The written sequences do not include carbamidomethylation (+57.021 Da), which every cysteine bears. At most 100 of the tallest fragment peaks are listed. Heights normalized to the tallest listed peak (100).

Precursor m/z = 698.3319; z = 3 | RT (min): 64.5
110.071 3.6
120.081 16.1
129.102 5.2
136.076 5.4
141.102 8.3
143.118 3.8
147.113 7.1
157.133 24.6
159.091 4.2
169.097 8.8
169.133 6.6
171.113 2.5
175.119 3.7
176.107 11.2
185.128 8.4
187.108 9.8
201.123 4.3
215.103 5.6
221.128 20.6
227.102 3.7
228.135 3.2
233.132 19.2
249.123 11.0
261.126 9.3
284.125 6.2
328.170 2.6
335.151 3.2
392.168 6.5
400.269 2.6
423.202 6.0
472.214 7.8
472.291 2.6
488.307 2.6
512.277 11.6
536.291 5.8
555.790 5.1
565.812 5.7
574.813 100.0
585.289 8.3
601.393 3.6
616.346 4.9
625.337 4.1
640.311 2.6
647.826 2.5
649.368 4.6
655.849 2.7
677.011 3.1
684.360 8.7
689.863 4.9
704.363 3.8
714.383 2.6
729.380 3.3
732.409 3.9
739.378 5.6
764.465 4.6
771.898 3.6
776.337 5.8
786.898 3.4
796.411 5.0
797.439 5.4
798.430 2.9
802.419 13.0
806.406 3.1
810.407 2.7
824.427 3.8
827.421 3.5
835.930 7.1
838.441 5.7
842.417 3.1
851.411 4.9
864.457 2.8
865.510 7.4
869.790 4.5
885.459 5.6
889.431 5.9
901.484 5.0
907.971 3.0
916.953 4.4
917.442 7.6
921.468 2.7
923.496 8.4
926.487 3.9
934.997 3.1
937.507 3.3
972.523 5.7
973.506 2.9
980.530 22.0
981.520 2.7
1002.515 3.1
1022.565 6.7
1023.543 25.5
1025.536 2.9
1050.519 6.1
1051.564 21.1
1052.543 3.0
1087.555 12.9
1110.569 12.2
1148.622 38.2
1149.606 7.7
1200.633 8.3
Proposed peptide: M(ox)LMEDFSLSPEIVLHCR
Estimated probability: 0.95
Not ruled out: none found
Chemical formula: C90H145N23O28S3
Matched intensity: 23%
Measured neutral mass: 2091.974 Da
Matched peaks:
| m/z | ion |
|---|---|
| 1023.543 | y8 |
| 233.132 | a2 |
| 120.081 | Imm-F |
| 1110.569 | y9 |
| 512.277 | y8²⁺ |
| 261.126 | b2 |
| 684.360 | y5 |
| 585.289 | y4 |
| 472.214 | y3 |
| 392.168 | b3 |
| 797.439 | y6 |
| 555.790 | y9²⁺ |
| 851.411 | y14²⁺ |
| 916.953 | y15²⁺ |
| 926.487 | y7 |
| 175.119 | y1 |
| 110.071 | Imm-H |
| 786.898 | y13²⁺ |
| 729.380 | y12²⁺ |
| 335.151 | y2 |
| 842.417 | y14-H2O²⁺ |
| 655.849 | y11²⁺ |
| 328.170 | b3-CH4SO |
Apparently also in the isolation window: FTPADTYLDLIK, 2+, precursor 698.87. Ions: y1 147.113, b2 249.123, y4 488.307, y5 601.393, y8 980.530, y9 1051.564, y10 1148.622

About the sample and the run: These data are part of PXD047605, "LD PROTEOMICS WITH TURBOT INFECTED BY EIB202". Sample organism: Scophthalmus maximus. Sample conditions: material: liver lipid droplets; time: 48 hours post-injection; treatment: PBS injection (control). Protease used: trypsin. The fragmentation method was HCD, and the measurements were made on Q Exactive HF.